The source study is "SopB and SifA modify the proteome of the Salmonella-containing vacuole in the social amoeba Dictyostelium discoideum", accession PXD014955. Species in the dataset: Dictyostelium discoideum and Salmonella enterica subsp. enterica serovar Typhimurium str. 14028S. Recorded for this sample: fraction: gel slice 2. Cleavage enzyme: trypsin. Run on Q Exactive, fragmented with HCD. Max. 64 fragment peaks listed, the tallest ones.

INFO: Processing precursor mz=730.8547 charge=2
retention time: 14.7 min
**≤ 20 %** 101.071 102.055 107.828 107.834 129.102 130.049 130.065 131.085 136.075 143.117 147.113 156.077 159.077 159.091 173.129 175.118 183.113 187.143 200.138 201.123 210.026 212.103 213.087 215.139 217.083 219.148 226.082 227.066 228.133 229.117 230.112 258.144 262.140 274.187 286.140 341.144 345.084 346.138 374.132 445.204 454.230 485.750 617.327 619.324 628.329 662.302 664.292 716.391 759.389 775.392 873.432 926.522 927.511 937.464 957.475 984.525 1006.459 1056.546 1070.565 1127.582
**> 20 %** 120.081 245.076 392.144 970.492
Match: EDFVPNEQDVLR [0.99]
Modified residues: none; Formula: C63H97N17O23; Calculated monoisotopic mass: 1459.6943 Da; Matched intensity: 56%; Backbone bonds with an ion: 5 of 11; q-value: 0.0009; From protein: Guanine nucleotide-binding protein alpha-4 subunit (gpaD, P34042); Protein's organism: Dictyostelium discoideum; Observed mass: 1459.695 Da; Stretches of unproven order: E1-D2, N6-L11
Peak identities: 101.071 [Q immonium]; 102.055 [a(1)]; 120.081 [F immonium]; 175.118 [y(1)]; 212.103 [PN internal]; 217.083 [a(2)]; 227.066 [b(2)-H2O]; 245.076 [b(2)]; 341.144 [PNE internal]; 374.132 [b(3)-H2O]; 392.144 [b(3)]; 485.750 [y(8)^2+]; 873.432 [y(7)]; 970.492 [y(8)]